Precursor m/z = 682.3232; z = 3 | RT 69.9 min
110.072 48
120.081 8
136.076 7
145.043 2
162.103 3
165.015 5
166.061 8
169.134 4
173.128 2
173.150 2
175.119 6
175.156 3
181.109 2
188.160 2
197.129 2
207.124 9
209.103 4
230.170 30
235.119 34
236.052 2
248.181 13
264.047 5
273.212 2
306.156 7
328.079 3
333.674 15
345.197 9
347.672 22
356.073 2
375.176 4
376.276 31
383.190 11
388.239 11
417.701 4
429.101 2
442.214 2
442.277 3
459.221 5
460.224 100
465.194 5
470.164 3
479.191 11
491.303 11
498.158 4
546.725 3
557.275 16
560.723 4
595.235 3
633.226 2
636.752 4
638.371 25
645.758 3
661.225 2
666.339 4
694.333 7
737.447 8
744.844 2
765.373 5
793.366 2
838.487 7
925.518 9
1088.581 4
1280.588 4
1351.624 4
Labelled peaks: [(376.276, "y1 +K[TMT6plex]"), (491.303, "y2 +D"), (638.371, "y3 +F"), (838.487, "y5 +TV"), (925.518, "y6 +S"), (1088.581, "y7 +Y"), (345.197, "b1 +[TMT6plex]-D"), (460.224, "b2 +D"), (442.214, "b2-H2O"), (181.109, "int(HA-CO)"), (209.103, "int(HA)"), (110.072, "imm H"), (120.081, "imm F"), (136.076, "imm Y"), (230.170, "intact tag")]
Candidate: [TMT6plex]-DDQ[Deamidated]HAC[Carbamidomethyl]YSTVFDK[TMT6plex] [90%]
Modified residues: a TMT 6/10/11-plex tag on the N-terminus, deamidation on Q3, carbamidomethylation on C6 and a TMT 6/10/11-plex tag on K13; Theoretical neutral mass: 2043.9614 Da; Share of listed intensity explained: 51%; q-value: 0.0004; Organism: Bos taurus; Stretches of unproven order: Q3-C6, T9-V10

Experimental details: Source organism: Bos taurus. Sample details: material: serum. Digested with trypsin. MS used: Q Exactive.